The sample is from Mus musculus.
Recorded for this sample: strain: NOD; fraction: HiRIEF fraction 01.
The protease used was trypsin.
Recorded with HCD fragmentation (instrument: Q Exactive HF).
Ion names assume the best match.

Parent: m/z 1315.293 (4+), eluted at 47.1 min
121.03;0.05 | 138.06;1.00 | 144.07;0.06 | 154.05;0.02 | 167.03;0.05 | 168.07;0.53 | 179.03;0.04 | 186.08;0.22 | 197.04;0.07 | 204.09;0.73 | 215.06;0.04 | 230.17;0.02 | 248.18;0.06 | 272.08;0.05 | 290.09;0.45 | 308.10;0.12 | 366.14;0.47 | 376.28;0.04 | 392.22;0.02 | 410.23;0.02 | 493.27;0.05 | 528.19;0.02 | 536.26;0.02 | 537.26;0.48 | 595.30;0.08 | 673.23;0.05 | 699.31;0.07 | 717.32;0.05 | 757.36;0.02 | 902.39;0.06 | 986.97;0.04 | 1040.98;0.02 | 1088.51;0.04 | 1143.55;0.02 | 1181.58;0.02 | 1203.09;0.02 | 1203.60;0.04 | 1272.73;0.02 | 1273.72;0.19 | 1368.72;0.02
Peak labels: no assignments
Ranking: no reliable match
Neutral mass: 5257.143 Da